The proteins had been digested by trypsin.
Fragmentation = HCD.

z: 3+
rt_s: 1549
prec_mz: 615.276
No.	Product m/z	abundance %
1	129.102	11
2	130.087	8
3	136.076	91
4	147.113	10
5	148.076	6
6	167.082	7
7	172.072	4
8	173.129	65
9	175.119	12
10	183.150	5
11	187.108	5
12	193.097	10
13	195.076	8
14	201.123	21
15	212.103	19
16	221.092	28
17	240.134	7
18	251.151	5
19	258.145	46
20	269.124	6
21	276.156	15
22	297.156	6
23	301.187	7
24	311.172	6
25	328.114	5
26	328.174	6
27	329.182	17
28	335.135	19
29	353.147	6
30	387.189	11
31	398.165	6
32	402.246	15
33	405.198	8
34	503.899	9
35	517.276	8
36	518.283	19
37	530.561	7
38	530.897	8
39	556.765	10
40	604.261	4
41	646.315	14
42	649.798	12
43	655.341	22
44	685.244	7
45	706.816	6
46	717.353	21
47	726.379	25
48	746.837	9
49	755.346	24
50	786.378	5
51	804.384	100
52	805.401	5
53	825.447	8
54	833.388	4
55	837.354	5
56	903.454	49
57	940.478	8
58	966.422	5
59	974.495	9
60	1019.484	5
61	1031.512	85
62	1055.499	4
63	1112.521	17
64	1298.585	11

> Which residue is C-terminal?
It is lysine (K).

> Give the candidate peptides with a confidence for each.
YGNPNGEGDDVAHLEEK (high, 99%)

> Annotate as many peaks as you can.
147.11 [y(1)] | 276.16 [y(2)] | 405.20 [y(3)] | 518.28 [y(4)] | 655.34 [y(5)] | 328.17 [y(5)++] | 726.38 [y(6)] | 825.45 [y(7)] | 940.48 [y(8)] | 1055.50 [y(9)] | 1112.52 [y(10)] | 556.77 [y(10)++] | 1298.59 [y(12)] | 649.80 [y(12)++] | 706.82 [y(13)++] | 755.35 [y(14)++] | 503.90 [y(14)+++] | 221.09 [b(2)] | 335.14 [b(3)] | 129.10 [y(1)-H2O] | 130.09 [y(1)-NH3] | 258.15 [y(2)-H2O] | 387.19 [y(3)-H2O] | 746.84 [y(14)-NH3++] | 193.10 [a(2)] | 172.07 [internal-GN] | 212.10 [internal-NP] | 251.15 [internal-HL] | 269.12 [internal-GNP] | 398.17 [internal-PNGE] | 136.08 [Imm-Y]